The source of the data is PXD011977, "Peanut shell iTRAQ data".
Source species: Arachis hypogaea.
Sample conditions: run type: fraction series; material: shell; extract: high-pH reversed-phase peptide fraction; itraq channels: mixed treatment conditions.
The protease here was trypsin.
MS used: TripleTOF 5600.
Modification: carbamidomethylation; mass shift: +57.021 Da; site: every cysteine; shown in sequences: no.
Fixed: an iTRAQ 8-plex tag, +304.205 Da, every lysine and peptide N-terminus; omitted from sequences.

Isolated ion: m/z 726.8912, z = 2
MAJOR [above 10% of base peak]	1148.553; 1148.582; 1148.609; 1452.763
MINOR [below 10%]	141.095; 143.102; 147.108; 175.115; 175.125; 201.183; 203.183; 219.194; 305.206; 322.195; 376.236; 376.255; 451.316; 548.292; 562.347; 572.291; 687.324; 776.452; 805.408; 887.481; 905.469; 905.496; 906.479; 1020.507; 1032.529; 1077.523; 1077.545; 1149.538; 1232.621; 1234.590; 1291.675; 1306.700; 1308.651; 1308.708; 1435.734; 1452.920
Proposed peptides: {"AGDEQLNVFR": 0.90}
Calculated monoisotopic mass: 1451.7675 Da
Precursor mass error: +0.2 ppm
Bond coverage: 7 of 9
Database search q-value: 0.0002
Observed mass: 1451.768 Da
Interpreted peaks:
m/z 322.195: y2
m/z 776.452: y6
m/z 905.496: y7
m/z 1020.507: y8
m/z 1077.523: y9
m/z 376.255: b1
m/z 548.292: b3
m/z 805.408: b5
m/z 1032.529: b7
m/z 887.481: y7-H2O